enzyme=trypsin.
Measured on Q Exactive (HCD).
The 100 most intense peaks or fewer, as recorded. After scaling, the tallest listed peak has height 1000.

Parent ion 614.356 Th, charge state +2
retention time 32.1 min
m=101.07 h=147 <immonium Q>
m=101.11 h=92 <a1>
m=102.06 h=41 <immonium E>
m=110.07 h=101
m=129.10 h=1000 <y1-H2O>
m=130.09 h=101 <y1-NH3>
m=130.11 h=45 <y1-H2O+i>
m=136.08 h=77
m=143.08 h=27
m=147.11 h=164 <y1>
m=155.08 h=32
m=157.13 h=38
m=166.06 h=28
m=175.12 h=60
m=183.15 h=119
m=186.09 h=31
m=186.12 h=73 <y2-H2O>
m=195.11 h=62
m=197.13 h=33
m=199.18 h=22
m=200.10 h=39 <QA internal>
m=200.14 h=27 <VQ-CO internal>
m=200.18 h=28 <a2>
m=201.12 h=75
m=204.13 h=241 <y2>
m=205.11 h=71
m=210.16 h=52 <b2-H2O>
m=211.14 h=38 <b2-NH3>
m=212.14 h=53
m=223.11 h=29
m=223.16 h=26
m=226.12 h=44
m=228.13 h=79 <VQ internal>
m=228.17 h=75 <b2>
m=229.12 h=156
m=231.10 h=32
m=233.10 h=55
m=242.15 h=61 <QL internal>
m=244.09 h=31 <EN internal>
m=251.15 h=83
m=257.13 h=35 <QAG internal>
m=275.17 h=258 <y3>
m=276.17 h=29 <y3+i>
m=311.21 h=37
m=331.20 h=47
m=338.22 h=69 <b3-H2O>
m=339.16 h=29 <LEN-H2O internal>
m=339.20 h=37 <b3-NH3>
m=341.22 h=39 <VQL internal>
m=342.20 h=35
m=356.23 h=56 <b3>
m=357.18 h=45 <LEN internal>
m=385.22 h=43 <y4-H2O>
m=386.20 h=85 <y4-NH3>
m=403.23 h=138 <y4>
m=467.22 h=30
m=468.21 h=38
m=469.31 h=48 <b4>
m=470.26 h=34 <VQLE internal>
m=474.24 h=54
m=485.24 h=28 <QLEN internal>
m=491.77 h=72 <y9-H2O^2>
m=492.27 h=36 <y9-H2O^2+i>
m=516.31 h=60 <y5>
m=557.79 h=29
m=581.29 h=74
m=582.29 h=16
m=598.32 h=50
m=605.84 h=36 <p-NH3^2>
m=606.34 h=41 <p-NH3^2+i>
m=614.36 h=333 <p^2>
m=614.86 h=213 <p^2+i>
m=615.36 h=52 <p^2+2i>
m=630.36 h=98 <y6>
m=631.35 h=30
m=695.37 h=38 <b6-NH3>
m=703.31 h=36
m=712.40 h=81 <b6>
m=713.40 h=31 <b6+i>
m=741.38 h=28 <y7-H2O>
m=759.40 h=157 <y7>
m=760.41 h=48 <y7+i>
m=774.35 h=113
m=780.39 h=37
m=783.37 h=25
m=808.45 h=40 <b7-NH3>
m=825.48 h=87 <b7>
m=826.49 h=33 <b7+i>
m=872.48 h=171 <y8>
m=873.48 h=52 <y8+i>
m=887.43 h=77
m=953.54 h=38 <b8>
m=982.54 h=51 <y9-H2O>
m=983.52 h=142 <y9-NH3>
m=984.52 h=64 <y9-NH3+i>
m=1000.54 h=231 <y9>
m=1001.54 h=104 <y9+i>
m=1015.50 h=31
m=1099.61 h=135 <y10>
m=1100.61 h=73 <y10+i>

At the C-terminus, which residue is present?
K, that is, lysine.

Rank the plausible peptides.
KVQLENIQAGK
Reliability: 0.99
Could also be: none close

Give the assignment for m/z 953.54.
m/z 953.54, ion b8, the first 8 residues (KVQLENIQ), charge 1+.

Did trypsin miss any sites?
The enzyme failed to cut after K1, giving a count of 1.

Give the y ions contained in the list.
y1, y2, y3, y4, y5, y6, y7, y8, y9 and y10.